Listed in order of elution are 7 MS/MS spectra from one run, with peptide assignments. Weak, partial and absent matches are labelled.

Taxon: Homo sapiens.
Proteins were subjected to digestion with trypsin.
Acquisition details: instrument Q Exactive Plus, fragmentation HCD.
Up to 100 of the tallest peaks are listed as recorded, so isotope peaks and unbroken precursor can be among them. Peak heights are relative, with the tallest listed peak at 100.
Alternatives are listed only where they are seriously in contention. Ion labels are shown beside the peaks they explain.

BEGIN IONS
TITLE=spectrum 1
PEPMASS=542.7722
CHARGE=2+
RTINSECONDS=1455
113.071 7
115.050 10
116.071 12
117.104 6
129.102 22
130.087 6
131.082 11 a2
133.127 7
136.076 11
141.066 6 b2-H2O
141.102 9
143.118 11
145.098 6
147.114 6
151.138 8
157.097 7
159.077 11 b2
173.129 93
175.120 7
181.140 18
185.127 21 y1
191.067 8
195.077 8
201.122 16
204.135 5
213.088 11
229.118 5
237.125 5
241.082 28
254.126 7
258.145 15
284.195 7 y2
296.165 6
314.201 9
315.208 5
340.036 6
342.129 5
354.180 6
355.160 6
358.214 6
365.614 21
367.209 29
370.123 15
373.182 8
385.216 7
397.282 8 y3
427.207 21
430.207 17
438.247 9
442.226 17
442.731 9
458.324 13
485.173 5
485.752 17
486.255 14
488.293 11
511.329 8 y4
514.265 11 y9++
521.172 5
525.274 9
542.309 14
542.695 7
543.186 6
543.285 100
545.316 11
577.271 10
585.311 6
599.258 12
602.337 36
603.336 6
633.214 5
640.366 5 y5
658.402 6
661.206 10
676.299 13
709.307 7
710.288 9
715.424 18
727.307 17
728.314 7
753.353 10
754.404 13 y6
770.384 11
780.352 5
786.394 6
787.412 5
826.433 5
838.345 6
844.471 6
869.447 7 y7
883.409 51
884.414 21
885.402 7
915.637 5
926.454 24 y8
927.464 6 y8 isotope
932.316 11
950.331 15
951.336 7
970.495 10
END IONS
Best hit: GTGDNENLVR[Label:13C(6)15N(4)] (fairly high, 90%)
Mass error: +10.5 ppm
Share of listed intensity explained: 11%
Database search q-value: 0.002
Neutral mass: 1083.530 Da

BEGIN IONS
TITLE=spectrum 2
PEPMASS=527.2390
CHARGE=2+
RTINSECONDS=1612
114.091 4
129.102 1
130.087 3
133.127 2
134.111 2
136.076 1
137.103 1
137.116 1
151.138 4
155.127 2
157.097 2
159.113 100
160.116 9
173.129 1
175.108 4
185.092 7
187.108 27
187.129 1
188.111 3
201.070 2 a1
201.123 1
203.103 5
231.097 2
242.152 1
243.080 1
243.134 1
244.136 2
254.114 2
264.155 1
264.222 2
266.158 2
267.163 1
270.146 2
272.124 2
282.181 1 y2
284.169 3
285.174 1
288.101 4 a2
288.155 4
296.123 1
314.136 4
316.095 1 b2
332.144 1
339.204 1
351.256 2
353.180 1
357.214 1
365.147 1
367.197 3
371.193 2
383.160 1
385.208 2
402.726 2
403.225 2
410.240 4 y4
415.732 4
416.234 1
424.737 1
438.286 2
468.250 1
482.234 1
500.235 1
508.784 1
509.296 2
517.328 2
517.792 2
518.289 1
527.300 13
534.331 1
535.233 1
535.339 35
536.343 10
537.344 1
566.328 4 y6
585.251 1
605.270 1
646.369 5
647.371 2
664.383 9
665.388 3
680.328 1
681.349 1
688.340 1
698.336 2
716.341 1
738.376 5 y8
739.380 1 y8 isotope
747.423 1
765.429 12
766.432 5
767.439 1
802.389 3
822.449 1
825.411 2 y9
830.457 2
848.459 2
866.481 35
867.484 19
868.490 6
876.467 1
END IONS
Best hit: C[+125.0477]SGDGVGAPR[+10.0083] (low, 45%)
Neutral mass: 1052.463 Da

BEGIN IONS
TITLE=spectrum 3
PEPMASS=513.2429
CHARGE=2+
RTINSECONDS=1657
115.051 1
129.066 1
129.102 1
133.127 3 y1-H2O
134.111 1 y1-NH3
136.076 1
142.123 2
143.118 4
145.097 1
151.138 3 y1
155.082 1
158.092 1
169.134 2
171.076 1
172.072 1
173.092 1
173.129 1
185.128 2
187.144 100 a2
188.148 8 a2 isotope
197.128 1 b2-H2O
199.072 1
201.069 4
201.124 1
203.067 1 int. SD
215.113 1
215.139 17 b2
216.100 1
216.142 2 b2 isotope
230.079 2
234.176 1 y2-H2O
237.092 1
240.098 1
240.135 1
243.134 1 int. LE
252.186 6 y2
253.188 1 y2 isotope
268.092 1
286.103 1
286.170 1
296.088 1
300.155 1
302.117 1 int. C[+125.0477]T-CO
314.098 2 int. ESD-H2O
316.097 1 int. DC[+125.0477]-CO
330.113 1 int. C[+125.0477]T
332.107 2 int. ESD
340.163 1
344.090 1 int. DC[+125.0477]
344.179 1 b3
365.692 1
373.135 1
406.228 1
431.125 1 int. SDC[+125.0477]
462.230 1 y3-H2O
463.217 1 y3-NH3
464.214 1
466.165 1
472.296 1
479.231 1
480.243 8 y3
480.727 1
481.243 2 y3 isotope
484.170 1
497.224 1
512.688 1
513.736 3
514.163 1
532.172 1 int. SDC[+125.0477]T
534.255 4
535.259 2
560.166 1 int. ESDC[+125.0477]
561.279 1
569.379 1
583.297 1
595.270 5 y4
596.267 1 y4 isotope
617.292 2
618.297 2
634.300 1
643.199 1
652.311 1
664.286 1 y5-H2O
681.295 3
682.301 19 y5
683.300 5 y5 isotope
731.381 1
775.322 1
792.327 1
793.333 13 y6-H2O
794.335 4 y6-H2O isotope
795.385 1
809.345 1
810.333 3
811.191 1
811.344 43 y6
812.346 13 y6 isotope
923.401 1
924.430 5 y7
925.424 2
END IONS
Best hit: TLESDC[+125.0477]TK[+4.0251] (fairly high, 90%)
Neutral mass: 1024.471 Da

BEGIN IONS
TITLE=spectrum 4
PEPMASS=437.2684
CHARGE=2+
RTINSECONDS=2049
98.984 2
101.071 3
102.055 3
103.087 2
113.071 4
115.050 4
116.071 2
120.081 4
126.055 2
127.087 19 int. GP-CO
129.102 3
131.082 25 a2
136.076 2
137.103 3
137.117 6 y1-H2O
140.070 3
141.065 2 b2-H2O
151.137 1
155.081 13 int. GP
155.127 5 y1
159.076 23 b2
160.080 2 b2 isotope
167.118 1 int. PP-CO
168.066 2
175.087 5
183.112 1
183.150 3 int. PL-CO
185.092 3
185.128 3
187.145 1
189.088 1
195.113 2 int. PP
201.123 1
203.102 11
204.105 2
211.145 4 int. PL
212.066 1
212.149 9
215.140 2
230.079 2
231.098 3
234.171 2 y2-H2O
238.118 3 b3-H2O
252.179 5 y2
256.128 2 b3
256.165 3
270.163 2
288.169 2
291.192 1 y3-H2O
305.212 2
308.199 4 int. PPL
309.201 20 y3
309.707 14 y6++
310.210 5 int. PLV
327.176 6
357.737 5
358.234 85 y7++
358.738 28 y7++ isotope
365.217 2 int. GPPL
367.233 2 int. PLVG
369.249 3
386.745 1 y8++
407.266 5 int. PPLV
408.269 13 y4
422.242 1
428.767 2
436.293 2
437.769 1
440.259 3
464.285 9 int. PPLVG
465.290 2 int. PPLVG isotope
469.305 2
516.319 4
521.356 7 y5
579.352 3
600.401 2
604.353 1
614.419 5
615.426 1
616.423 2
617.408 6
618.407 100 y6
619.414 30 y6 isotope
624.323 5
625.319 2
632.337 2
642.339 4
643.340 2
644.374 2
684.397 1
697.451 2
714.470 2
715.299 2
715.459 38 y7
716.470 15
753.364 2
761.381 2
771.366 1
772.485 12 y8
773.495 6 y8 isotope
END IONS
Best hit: TGPPLVGPK[Label:13C(6)15N(2)] (high, 99%)
Mass error: +1.3 ppm
Share of listed intensity explained: 73%
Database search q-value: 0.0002
Neutral mass: 872.522 Da

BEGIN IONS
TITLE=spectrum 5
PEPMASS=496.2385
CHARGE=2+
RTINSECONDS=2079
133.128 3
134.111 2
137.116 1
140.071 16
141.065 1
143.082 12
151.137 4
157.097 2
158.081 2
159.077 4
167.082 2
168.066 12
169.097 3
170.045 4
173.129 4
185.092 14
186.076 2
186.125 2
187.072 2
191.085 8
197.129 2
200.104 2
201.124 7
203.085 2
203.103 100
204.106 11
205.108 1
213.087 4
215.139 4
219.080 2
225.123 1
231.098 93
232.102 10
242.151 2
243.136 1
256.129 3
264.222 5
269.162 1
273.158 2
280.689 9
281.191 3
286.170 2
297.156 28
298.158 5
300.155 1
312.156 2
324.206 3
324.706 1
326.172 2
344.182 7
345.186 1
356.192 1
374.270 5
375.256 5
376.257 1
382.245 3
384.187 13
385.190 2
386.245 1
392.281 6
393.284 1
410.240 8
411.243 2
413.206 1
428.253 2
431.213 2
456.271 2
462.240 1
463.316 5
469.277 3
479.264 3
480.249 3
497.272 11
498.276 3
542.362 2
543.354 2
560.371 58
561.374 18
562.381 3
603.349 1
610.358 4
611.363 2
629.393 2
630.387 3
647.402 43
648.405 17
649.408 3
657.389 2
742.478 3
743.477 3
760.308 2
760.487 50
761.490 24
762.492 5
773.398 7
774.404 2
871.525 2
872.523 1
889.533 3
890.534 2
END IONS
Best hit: unknown
Neutral mass: 990.462 Da

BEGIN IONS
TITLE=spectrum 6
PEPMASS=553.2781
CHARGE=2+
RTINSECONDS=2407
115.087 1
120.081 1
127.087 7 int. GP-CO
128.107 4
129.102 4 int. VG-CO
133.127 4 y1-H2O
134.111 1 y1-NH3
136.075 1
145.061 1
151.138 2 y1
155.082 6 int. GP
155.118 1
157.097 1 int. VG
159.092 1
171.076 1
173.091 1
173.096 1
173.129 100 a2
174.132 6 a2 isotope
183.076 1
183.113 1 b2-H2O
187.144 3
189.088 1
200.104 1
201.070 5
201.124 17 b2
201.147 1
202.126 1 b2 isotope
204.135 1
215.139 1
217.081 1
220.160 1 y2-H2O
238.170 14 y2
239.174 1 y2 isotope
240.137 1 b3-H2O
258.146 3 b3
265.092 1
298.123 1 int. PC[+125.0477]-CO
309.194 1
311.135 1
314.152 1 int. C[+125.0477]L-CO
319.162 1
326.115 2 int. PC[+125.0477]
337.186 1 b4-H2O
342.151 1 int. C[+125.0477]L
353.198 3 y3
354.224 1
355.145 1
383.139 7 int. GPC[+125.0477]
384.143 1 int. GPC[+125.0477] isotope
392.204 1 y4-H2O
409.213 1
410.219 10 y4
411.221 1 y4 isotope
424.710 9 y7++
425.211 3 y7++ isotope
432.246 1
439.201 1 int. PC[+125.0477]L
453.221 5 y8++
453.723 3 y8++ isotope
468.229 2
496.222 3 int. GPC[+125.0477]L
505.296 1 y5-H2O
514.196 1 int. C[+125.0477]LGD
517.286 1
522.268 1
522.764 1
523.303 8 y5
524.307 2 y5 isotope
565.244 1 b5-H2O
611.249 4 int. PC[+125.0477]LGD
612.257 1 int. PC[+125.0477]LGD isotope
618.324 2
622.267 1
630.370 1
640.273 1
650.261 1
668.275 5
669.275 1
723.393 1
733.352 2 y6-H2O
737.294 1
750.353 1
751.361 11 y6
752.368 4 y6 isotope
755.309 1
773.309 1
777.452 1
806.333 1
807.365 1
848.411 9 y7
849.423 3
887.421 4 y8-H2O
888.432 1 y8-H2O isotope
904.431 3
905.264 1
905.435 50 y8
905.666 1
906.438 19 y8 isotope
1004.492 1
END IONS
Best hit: TVGPC[+125.0477]LGDSK[+4.0251] (fairly high, 90%)
Neutral mass: 1104.542 Da

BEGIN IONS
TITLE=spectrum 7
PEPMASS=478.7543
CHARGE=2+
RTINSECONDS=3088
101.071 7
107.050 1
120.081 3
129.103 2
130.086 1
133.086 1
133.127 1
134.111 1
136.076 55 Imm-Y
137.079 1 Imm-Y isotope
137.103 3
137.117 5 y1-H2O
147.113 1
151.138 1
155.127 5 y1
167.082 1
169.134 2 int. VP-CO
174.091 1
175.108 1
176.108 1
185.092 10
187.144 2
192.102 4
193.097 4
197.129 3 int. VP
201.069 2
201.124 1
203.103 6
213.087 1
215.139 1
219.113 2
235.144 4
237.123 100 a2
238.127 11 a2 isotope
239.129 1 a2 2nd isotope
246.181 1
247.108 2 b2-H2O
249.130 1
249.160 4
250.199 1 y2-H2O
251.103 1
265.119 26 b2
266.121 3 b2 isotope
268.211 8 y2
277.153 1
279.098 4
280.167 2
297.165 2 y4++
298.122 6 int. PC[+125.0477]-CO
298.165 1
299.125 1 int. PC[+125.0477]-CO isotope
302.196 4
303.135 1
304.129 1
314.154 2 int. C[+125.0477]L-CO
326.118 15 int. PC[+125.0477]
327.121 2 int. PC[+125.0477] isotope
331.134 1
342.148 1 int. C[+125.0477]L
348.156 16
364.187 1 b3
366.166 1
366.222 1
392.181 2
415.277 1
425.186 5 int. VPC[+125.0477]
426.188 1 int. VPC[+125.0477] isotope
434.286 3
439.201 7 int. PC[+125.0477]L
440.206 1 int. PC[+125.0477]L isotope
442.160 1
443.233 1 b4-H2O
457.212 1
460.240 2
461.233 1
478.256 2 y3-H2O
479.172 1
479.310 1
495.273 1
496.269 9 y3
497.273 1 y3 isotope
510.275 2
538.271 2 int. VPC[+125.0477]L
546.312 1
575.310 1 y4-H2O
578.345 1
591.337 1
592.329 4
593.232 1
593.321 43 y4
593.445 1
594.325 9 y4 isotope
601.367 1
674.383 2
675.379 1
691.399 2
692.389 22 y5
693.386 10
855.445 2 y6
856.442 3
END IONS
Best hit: TYVPC[+125.0477]LK[+8.0142] (fairly high, 90%)
Neutral mass: 955.494 Da